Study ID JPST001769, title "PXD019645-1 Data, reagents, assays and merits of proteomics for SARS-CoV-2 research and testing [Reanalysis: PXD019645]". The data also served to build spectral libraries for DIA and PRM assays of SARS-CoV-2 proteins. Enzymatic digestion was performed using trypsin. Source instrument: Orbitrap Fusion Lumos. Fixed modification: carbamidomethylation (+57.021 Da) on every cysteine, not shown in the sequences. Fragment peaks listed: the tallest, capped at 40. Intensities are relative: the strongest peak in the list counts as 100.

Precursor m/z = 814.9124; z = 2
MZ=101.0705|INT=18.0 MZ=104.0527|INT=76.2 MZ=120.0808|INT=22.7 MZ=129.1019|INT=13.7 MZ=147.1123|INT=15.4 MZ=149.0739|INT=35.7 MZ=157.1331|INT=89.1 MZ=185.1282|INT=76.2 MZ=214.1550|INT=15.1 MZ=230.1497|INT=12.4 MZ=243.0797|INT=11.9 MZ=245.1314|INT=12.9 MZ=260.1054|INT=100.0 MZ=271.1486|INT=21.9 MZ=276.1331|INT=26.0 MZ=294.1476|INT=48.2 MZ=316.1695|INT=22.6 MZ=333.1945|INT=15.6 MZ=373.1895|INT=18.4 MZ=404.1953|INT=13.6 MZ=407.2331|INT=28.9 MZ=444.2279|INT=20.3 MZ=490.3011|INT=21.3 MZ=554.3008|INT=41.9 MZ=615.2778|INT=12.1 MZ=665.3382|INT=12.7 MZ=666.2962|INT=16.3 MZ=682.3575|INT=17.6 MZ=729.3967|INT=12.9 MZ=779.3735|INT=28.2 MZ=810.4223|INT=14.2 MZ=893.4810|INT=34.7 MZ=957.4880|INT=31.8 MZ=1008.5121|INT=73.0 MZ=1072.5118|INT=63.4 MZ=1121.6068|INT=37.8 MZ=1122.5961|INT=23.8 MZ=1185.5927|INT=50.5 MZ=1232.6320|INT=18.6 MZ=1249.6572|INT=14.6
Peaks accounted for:
101.0705,imm. Q
104.0527,imm. M
120.0808,imm. F
129.1019,y1-H2O
147.1123,y1
157.1331,a2
185.1282,b2
230.1497,y2-CH4SO
245.1314,internal LM
260.1054,internal MQ
276.1331,internal FQ
294.1476,y2
316.1695,b3
373.1895,internal LMQ
404.1953,internal FQQ
407.2331,y3
444.2279,b4
490.3011,y4-CH4SO
554.3008,y4
665.3382,y5-NH3
682.3575,y5
810.4223,y6
957.4880,y7
1008.5121,y8-CH4SO
1072.5118,y8
1185.5927,y9
1249.6572,y10-CH4SO
Proposed peptide: ALMQLDFQQFLM[Oxidation]K
Estimated probability: 99%
PTMs: oxidation on M12
Chemical formula: C74H117N17O20S2
Matched intensity: 77%
Bond coverage: 11 of 12
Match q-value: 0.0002
Order not fixed by the main ion series: A1-L2